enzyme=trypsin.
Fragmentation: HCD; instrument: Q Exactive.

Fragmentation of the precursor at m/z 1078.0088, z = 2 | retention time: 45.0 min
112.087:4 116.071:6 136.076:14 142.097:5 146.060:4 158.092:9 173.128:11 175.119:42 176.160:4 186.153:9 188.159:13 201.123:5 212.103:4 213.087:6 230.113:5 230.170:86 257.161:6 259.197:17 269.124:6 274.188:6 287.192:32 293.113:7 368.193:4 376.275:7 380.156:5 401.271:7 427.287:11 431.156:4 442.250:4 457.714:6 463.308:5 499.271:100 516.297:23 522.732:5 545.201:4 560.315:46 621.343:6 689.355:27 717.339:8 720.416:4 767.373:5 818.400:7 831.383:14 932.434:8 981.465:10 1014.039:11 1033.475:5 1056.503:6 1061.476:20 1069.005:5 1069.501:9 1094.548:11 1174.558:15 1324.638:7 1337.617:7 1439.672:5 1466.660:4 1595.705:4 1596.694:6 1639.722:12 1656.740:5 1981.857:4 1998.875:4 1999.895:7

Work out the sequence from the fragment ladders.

Precursor: m/z 1078.0088; charge: 2+; neutral mass: 2154.003 Da.

y ladder (C-terminus first), start = water + proton (19.018):
y1 175.119: +156.101 = R
y2 274.188: +99.069 = V
y(n) 560.315: +286.127 = a gap of unknown composition
y(n) 689.355: +129.040 = E
y(n) 818.400: +129.045 = E
y(n) 981.465: +163.065 = Y
y(n) 1094.548: +113.083 = L/I
y(n) 1324.638: +230.090 = a gap that could be E + T, or M + V
y(n) 1656.740: +332.102 = a gap of unknown composition
Mass difference, last y ion to MH+: 498.27 = a gap of unknown composition

b ladder, read from the N-terminal end, beginning with a proton (1.007):
b1 287.192: +286.185 = G with the terminal +229.16
b3 499.271: +212.079 = a gap that could be D + P
b(n) 717.339: +218.068 = a gap that could be A + M(+15.99), or M + S
b(n) 831.383: +114.044 = N
b(n) 932.434: +101.051 = T
b(n) 1061.476: +129.042 = E
b(n) 1174.558: +113.082 = L/I
b(n) 1337.617: +163.059 = Y
b(n) 1466.660: +129.043 = E
b(n) 1595.705: +129.045 = E

Putting the steps together: (tmt)-G(212.079 Da)(218.068 Da)NTELYEE(286.127 Da)VR. This is not a full sequence. Each L may be isoleucine.

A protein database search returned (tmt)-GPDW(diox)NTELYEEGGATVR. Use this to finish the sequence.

212.079: PD, 212.080 by calculation
218.068: W(diox), 218.069 by calculation
286.127: GGAT, 286.128 by calculation
Total: 2154.007 Da calculated, 2154.003 Da from the precursor.

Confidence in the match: 90%
Fragment annotation:
ion	m/z
b3+	499.271
whole tag	230.170
y6+	560.315
y1+	175.119
b1+	287.192
y7+	689.355
b7+	1061.476
a1+	259.197
b8+	1174.558
imm Y	136.076
b5+	831.383
y14-NH3+	1639.722
y10+	1094.548
internal TV-CO	173.128
y9+	981.465
y1-NH3+	158.092
precursor-NH3++	1069.501
b6+	932.434
b4+	717.339
internal YE	293.113
b9+	1337.617
y8+	818.400
y12+	1324.638
y2+	274.188
internal PD	213.087
b11+ isotope	1596.694
y2-NH3+	257.161
a7+	1033.475
y14+	1656.740
internal TV	201.123
precursor-H2O++	1069.005
internal GAT	230.113
internal GAT-H2O	212.103
b10+	1466.660
b11+	1595.705
internal PDW(diox)N	545.201
internal PDW(diox)	431.156
imm R-NH3	112.087